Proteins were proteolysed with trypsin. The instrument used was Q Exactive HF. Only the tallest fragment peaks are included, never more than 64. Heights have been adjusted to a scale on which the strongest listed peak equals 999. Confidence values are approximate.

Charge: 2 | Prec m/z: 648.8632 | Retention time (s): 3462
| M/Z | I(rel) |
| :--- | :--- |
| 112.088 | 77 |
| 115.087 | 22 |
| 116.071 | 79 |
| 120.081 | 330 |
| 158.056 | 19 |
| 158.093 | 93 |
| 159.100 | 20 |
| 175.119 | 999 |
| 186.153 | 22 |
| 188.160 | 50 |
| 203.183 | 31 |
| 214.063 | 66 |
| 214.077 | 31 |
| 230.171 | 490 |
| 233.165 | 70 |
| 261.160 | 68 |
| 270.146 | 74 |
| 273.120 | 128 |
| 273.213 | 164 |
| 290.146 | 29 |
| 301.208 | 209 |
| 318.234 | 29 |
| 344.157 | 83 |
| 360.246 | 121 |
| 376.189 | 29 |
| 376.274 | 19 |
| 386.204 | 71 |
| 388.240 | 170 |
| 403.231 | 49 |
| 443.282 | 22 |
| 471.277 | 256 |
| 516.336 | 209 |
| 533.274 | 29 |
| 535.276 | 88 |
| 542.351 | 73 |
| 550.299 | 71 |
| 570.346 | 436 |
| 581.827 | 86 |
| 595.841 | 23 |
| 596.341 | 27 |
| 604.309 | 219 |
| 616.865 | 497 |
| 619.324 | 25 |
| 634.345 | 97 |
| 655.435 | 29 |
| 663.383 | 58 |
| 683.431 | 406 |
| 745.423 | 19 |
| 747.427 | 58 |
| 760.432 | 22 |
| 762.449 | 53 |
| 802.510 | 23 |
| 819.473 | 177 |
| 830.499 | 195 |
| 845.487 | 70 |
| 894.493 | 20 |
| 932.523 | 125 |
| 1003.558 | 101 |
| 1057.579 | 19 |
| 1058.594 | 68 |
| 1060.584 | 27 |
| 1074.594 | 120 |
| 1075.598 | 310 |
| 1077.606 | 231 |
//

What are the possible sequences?
1) (+229.16)-ASM(+15.99)VLFLDR [99%]

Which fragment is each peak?
175.119 (y1), 616.865 (p-64^2), 230.171 (tag ion), 570.346 (b4-64), 683.431 (b5-64), 120.081 (immonium F), 471.277 (b3-64), 301.208 (b1), 830.499 (b6-64), 388.240 (b2), 273.213 (a1), 273.120 (y2-17), 932.523 (y8-64), 360.246 (a2), 634.345 (b4), 158.093 (y1-17), 535.276 (b3), 112.088 (immonium R-17), 550.299 (y4), 386.204 (y3-17), 845.487 (y7-64), 663.383 (y5), 747.427 (b5), 762.449 (y6), 403.231 (y3), 533.274 (y4-17), 290.146 (y2), 376.189 (internal FLD), 894.493 (b6), 745.423 (y6-17)

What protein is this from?
Ryanodine receptor 1 (Ryr1, E9PZQ0), residues 2501 to 2509.

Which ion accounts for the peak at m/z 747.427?
Identity of m/z 747.427: b5 - the first 5 residues (ASMVL), charge 1+.

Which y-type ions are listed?
y1, y2, y3, y4, y5 and y6.

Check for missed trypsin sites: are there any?
Missed sites: 0.